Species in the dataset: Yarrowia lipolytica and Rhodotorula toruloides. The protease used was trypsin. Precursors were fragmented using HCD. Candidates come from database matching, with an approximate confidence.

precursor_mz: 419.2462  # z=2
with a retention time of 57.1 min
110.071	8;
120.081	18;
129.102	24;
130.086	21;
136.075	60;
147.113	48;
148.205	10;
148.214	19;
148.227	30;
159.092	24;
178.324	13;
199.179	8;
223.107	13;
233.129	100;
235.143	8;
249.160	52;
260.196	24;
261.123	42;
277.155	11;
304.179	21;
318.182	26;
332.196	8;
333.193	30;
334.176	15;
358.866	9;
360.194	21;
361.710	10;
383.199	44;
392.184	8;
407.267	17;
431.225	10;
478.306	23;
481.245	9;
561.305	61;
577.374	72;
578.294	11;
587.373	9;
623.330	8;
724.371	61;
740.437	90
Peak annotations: 147.113 (y1 +K) | 260.196 (y2 +L) | 407.267 (y3 +F) | 478.306 (y4 +A) | 577.374 (y5 +V) | 740.437 (y6 +Y) | 261.123 (b2 +PY) | 360.194 (b3 +V) | 431.225 (b4 +A) | 578.294 (b5 +F) | 129.102 (y1-H2O) | 130.086 (y1-NH3) | 233.129 (a2) | 332.196 (a3) | 318.182 (int. VAF) | 334.176 (int. YVA) | 481.245 (int. YVAF) | 120.081 (imm F) | 136.075 (imm Y)
Top candidate: PYVAFLK - almost certain, 98%
Monoisotopic mass: 836.4796 Da
Precursor error: -2.1 ppm
Neutral mass: 836.478 Da